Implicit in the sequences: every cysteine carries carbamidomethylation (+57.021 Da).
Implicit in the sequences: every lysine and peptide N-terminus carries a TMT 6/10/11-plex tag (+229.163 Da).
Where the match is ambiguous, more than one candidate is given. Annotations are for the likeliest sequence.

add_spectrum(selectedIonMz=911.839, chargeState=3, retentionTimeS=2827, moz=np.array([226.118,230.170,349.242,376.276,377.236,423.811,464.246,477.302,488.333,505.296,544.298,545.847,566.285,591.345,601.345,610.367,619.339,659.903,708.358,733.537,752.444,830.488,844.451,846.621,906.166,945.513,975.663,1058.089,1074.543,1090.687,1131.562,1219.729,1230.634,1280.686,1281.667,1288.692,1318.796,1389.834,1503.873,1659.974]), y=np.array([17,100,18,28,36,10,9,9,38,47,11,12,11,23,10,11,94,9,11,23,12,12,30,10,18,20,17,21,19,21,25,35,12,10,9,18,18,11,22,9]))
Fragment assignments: y1 (376.276), y2 (733.537), y3 (846.621), y3++ (423.811), y4 (975.663), y4++ (488.333), y5 (1090.687), y5++ (545.847), y6 (1219.729), y6++ (610.367), y7 (1318.796), y7++ (659.903), y8 (1389.834), y9 (1503.873), y9++ (752.444), y11 (1659.974), y11++ (830.488), y15++ (1058.089), b1 (377.236), b2 (505.296), b3 (619.339), b5 (844.451), b7 (1074.543), b8 (1131.562), b9 (1230.634), a1 (349.242), a2 (477.302), a3 (591.345), p-NH3+++ (906.166), internal PQ (226.118), tag ion (230.170)
Proposed peptide: FQNPQTEGVNAVEDEIKK (confidence 0.99)
Mods: only the fixed ones
Chemical formula: C112[13C]12H200N27[15N]3O38
Backbone bonds with an ion: 15 of 17
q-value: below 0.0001
Precursor neutral mass: 2732.495 Da
Order taken from the database: P4-Q5, T6-E7

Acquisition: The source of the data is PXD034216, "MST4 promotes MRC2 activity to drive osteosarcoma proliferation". Sample origin: Homo sapiens. Experimental condition: strain: SaOS-2; material: osteosarcoma cells; tmt mix: MST4 overexpression and empty vector control, three replicates each. The digestion used trypsin. Data were collected with HCD fragmentation on Orbitrap Fusion.